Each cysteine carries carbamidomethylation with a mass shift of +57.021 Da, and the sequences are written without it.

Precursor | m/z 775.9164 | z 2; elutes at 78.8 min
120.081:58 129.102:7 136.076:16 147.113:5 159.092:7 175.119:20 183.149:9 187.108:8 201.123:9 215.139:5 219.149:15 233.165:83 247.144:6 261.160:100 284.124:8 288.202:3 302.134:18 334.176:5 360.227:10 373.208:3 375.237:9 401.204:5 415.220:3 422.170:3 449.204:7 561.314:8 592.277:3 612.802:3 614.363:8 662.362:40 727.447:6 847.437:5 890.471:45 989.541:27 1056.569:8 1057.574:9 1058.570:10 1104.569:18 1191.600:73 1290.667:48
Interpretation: IFVSDVIDTWSIR - very strong
Elemental formula: C72H111N17O21
Precursor error: +2.7 ppm
Cleavages seen: 10 of 12
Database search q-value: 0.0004
Measured neutral mass: 1549.818 Da
Marked peaks: 175.119 y1+, 288.202 y2+, 375.237 y3+, 561.314 y4+, 662.362 y5+, 890.471 y7+, 989.541 y8+, 1104.569 y9+, 1191.600 y10+, 1290.667 y11+, 261.160 b2+, 360.227 b3+, 233.165 a2+, 187.108 int. VS, 201.123 int. SI, 219.149 int. FV-CO, 247.144 int. FV, 284.124 int. VSD-H2O, 302.134 int. VSD, 334.176 int. FVS, 401.204 int. VSDV, 415.220 int. SDVI, 449.204 int. FVSD, 120.081 imm. F, 159.092 imm. W

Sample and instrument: Peptides were generated by digestion with trypsin. Which instrument? Q Exactive HF.